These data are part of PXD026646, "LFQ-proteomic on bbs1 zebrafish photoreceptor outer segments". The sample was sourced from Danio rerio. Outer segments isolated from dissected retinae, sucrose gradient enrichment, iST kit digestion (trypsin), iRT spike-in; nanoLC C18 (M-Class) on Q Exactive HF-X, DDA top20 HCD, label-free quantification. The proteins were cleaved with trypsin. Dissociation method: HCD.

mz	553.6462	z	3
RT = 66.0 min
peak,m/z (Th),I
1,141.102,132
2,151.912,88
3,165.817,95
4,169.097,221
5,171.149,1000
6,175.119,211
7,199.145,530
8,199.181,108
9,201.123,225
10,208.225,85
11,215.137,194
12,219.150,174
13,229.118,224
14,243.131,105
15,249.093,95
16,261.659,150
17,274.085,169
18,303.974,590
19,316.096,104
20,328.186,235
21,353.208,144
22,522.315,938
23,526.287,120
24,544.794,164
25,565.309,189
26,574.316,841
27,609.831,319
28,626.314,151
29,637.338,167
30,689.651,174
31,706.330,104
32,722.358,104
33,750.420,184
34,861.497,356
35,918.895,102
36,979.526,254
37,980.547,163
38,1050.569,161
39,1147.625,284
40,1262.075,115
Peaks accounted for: int AP-CO 141.102, int AP 169.097, a2 171.149, y1 175.119, b2 199.145, int VE-CO 201.123, int EI-CO 215.137, int VE 229.118, int EI 243.131, y4++ 261.659, b3 328.186, y4 522.315, y10-H2O++ 565.309, y10++ 574.316, y11++ 609.831, int PATQLD 626.314, y5 637.338, y6 750.420, y8 979.526, y9 1050.569, y10 1147.625
Interpretation: VVEIAPATQLDPHLR
Assignment confidence: 99%
Monoisotopic mass: 1657.9152 Da | Error: +1.0 ppm | Share of listed intensity explained: 69% | Bond coverage: 10 of 14 | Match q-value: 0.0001 | From protein: Pyruvate carboxylase (pcxa, A0A0R4IFJ4) | Residues: 276-290 | Organism: Danio rerio | Neutral mass: 1657.917 Da | Stretches of unproven order: T8-Q9, P12-L14